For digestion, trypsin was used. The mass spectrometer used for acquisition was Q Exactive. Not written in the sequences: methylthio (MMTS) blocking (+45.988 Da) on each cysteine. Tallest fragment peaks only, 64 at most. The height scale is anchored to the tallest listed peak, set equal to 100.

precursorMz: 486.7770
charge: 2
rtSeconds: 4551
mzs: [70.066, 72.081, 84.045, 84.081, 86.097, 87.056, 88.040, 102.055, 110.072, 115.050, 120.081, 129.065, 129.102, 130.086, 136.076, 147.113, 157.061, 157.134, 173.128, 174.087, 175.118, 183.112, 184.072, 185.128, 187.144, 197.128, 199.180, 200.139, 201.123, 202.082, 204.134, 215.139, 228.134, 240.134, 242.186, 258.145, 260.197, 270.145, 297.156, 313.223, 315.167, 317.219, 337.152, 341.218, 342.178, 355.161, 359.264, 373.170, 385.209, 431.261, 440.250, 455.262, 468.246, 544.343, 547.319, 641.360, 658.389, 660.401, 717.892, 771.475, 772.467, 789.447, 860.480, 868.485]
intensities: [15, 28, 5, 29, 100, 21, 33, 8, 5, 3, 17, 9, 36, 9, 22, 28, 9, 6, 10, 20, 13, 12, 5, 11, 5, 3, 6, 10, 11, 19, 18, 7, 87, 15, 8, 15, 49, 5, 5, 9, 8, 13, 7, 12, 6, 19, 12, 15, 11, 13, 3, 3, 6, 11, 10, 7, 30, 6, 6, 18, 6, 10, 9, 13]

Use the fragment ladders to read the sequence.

The uncharged mass of the precursor at m/z 486.7770 (2+) is 971.539 Da.

y ions read from the C-terminal end; the starting point is water plus a proton (19.018):
y1 147.113: +128.095 = K
y2 204.134: +57.021 = G
y3 317.219: +113.085 = L/I
y4 431.261: +114.042 = N
y5 544.343: +113.082 = L/I
y6 658.389: +114.046 = N
y7 771.475: +113.086 = L/I
The last y ion falls 201.07 short of MH+, which corresponds to a gap that may be N + S (this step gives no order)

From a start of one proton (1.007), the b ions read from the N-terminal end:
b2 202.082: +201.075 = a gap that may be N + S (this step gives no order)
b3 315.167: +113.085 = L/I

From these steps alone: [201.075 Da]LNLNLGK. Any L could be I.

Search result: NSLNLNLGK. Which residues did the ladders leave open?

NS accounts for the 201.075 gap (calc. 201.075).
Calculated mass 971.540 Da; observed 971.539 Da.

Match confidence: 99%
Matched peaks: 84.081 is imm(K-NH3), 86.097 is imm(L/I), 87.056 is a1, 129.102 is y1-H2O, 130.086 is y1-NH3, 147.113 is y1, 174.087 is a2, 184.072 is b2-H2O, 202.082 is b2, 204.134 is y2, 297.156 is b3-H2O, 315.167 is b3, 317.219 is y3, 341.218 is int. LNL, 342.178 is int. NLN, 431.261 is y4, 455.262 is int. LNLN, 544.343 is y5, 641.360 is y6-NH3, 658.389 is y6, 771.475 is y7